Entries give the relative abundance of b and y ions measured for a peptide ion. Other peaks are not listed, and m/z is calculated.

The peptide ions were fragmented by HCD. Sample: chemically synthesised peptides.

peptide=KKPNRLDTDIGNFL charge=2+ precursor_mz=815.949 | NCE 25
257.20 48 b2
279.17 19 y2
393.21 5 y3
450.23 5 y4
534.79 11 b9(2+)
563.32 15 y5
591.34 19 b10(2+)
619.85 6 b11(2+)
676.87 57 b12(2+)
687.85 13 y12(2+)
750.40 100 b13(2+)
751.90 30 y13(2+)
779.39 11 y7
852.51 19 b7
1068.58 26 b9
1181.66 12 b10
1238.69 5 b11
1352.73 5 b12
1374.70 37 y12

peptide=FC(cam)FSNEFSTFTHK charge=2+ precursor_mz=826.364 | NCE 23
147.11 7 y1
284.17 13 y2
308.11 77 b2
385.22 17 y3
455.17 16 b3
532.29 11 y4
542.21 10 b4
633.34 13 y5
656.25 6 b5
672.81 31 y11(2+)
720.37 34 y6
752.83 34 y12(2+)
785.29 15 b6
867.44 40 y7
932.36 3 b7
996.48 20 y8
1019.39 3 b8
1110.52 25 y9
1197.55 57 y10
1344.62 100 y11
1505.62 5 b12

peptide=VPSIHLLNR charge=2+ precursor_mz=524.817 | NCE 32
175.12 3 y1
197.13 6 b2
284.16 5 b3
289.16 3 y2
326.70 13 y5(2+)
383.24 6 y6(2+)
397.24 1 b4
402.25 8 y3
426.76 10 y7(2+)
475.28 100 y8(2+)
515.33 17 y4
534.30 2 b5
647.39 1 b6
652.39 31 y5
765.47 7 y6
852.51 23 y7
949.56 9 y8

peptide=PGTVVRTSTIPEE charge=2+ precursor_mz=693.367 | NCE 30
148.06 4 y1
155.08 2 b2
256.13 2 b3
277.10 6 y2
355.20 2 b4
374.16 100 y3
450.25 4 b9(2+)
487.24 2 y4
506.79 3 b10(2+)
555.32 5 b11(2+)
610.37 1 b6
619.84 2 b12(2+)
899.49 9 b9
932.47 2 y8
1012.58 73 b10
1031.54 3 y9
1130.61 1 y10
1231.65 1 y11
1238.67 2 b12
1288.67 2 y12

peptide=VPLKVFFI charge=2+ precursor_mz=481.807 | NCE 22
132.10 8 y1
197.13 5 b2
279.17 5 y2
416.26 7 b7(2+)
432.27 100 y7(2+)
438.31 1 b4
537.38 1 b5
653.40 3 y5
684.44 4 b6
766.49 12 y6
831.51 11 b7
863.54 15 y7

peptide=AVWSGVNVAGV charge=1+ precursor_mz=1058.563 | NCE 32
171.11 18 b2
246.14 17 y3
345.21 12 y4
357.19 27 b3
444.22 35 b4
459.26 13 y5
501.25 58 b5
600.31 75 b6
714.36 85 b7
813.43 100 b8
884.46 8 b9
888.46 13 y9

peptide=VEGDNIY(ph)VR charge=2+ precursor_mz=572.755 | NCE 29
175.12 5 y1
229.12 33 b2
274.19 9 y2
286.14 4 b3
372.68 1 y5(2+)
401.17 3 b4
517.22 37 y3
523.22 5 y8(2+)
628.29 1 b6
630.30 13 y4
744.34 19 y5
859.37 8 y6
916.39 100 y7
1045.44 10 y8

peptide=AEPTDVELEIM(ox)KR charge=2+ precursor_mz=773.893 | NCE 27
175.12 3 y1
201.09 5 b2
298.14 2 b3
303.21 1 y2
450.25 2 y3
514.21 1 b5
563.33 4 y4
574.80 3 y9(2+)
613.28 3 b6
625.33 1 y10(2+)
673.85 100 y11(2+)
692.38 6 y5
738.37 2 y12(2+)
805.46 7 y6
934.50 11 y7
1033.57 6 y8
1148.60 6 y9
1249.65 2 y10
1346.70 6 y11

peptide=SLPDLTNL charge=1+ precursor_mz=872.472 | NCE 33
201.12 11 b2
246.14 11 y2
298.18 16 b3
347.19 14 y3
413.20 14 b4
460.28 7 y4
526.29 10 b5
627.33 17 b6
672.36 100 y6

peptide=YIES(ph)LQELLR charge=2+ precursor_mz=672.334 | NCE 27
175.12 33 y1
277.15 100 b2
288.20 28 y2
401.29 24 y3
406.20 21 b3
530.33 43 y4
534.26 26 y8(2+)
590.80 19 y9(2+)
658.39 72 y5
771.47 18 y6
814.34 5 b6
938.47 52 y7
943.38 6 b7
1067.51 91 y8
1180.60 6 y9

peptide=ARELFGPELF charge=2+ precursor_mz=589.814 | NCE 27
166.09 23 y1
228.15 1 b2
279.17 16 y2
386.21 7 b7(2+)
450.73 17 b8(2+)
470.27 7 b4
505.27 4 y4
507.27 5 b9(2+)
562.29 4 y5
617.34 22 b5
674.36 24 b6
709.36 1 y6
900.46 100 b8
1013.54 30 b9